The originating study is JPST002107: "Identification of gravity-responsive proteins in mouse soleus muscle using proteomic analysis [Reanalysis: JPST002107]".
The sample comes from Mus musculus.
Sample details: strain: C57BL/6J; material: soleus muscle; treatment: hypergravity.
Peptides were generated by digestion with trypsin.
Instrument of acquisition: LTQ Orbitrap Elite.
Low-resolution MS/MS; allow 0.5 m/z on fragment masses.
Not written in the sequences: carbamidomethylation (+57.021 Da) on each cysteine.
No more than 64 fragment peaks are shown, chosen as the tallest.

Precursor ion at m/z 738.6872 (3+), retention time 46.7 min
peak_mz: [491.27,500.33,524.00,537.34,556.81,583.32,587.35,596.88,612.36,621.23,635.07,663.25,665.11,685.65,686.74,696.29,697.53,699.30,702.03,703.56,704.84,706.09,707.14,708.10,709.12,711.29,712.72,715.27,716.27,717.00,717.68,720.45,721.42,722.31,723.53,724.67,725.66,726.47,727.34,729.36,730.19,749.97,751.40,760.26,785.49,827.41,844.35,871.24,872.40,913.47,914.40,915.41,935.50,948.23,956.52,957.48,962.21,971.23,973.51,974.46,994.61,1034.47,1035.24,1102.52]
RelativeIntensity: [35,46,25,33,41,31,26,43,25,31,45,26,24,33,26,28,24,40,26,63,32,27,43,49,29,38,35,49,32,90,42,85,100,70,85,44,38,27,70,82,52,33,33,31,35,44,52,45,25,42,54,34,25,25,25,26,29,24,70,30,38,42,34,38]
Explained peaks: 587.35 = y5; 715.27 = y6 +Q; 844.35 = y7 +E; 973.51 = y8 +E; 1102.52 = y9 +E; 871.24 = b7; 556.81 = b9^2+ +QL; 621.23 = b10^2+ +E; 685.65 = b11^2+ +E; 1034.47 = b17^2+; 663.25 = y11-18^2+; 612.36 = b10-18^2+; 872.40 = b7 13C; 974.46 = y8 13C
Rank 1: [-17.0265]-QAEDRCKQLEEEQQALQK (confidence 99%)
Modifications: cyclisation to pyroglutamate on the N-terminus | Theoretical neutral mass: 2213.0383 Da | Precursor error: +0.7 ppm | Backbone bonds with an ion: 7 of 17 | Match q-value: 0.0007 | Protein match: Tropomyosin beta chain (Tpm2, P58774) | Protein positions: 31-48 | Protein's organism: Mus musculus | Neutral mass: 2213.040 Da